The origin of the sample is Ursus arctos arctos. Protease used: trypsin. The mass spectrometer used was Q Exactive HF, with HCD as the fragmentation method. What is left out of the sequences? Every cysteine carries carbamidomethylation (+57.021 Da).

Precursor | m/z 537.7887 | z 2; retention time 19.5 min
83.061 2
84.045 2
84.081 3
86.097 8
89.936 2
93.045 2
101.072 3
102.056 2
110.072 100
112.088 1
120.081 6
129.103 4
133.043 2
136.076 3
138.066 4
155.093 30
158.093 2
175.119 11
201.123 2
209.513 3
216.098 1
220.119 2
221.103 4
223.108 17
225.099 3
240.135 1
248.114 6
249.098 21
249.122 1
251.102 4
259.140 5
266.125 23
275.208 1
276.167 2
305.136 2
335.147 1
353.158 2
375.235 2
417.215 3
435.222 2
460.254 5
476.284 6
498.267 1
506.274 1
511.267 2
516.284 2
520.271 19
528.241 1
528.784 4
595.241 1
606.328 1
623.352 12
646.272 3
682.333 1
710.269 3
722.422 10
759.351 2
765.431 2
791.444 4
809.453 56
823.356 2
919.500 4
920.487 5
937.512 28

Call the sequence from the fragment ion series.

For the precursor at m/z 537.7887 in charge state 2+, the neutral mass is 1073.563 Da.

Take water plus a proton (19.018) as the start and read the y series from the C-terminus:
y1 175.119: +156.101 = R
y2 276.167: +101.048 = T
y3 375.235: +99.068 = V
y4 476.284: +101.049 = T
y5 623.352: +147.068 = F
y6 722.422: +99.070 = V
y7 809.453: +87.031 = S
y8 937.512: +128.059 = Q
Going from the last y ion to the whole peptide (MH+): 137.06 = H

We read the b series from the N-terminus, starting from a proton (1.007):
b2 266.125: +265.118 = a gap that may be H + Q (this step gives no order)
b3 353.158: +87.033 = S

The matched peptide reads HQSVFTVTR and has a calculated mass of 1073.562 Da.

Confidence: almost certain, 99%
Ion assignments:
ion	m/z
y1	175.119
y2	276.167
y3	375.235
y4	476.284
y5	623.352
y6	722.422
y7	809.453
y8	937.512
b2	266.125
b3	353.158
y1-NH3	158.093
y2-NH3	259.140
y5-NH3	606.328
y7-H2O	791.444
y8-H2O	919.500
y8-NH3	920.487
y8-H2O++	460.254
b2-H2O	248.114
b2-NH3	249.098
b3-H2O	335.147
b6-H2O	682.333
p-H2O++	528.784
int. TV	201.123
int. QS	216.098
int. FT	249.122
int. SVFT	435.222
Imm-Q-NH3	84.045
Imm-Q	101.072
Imm-H	110.072
Imm-R-NH3	112.088
Imm-F	120.081